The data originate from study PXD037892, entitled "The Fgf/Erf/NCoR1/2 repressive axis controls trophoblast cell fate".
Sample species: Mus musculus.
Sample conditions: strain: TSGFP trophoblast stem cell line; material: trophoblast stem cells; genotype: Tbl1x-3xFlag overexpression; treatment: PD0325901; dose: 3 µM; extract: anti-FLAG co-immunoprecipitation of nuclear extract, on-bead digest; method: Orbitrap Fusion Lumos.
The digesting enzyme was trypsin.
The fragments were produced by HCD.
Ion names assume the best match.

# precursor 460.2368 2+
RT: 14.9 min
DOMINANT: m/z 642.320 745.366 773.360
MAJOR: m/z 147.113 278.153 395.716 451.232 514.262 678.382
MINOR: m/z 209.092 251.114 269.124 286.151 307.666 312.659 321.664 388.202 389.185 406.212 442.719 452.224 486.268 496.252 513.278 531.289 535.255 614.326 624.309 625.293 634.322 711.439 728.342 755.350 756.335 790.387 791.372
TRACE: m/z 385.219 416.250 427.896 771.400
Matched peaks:
147.11 → y1
278.15 → y2
406.21 → y3
535.26 → y4
634.32 → y5
395.72 → y6^2
286.15 → b2
385.22 → b3
514.26 → b4
642.32 → b5
321.66 → b5^2
773.36 → b6
388.20 → y3-H2O
389.19 → y3-NH3
269.12 → b2-NH3
496.25 → b4-H2O
624.31 → b5-H2O
625.29 → b5-NH3
312.66 → b5-H2O^2
755.35 → b6-H2O
756.34 → b6-NH3
486.27 → a4
614.33 → a5
745.37 → a6
451.23 → precursor-H2O^2
513.28 → int(RVEQ)
Call: ERVEQMK - firm, 99%
PTMs: none | Formula: C37H66N12O13S | Mass error: -0.3 ppm | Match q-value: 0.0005 | From protein: Inner centromere protein (Incenp, Q9WU62) | Protein positions: 561-567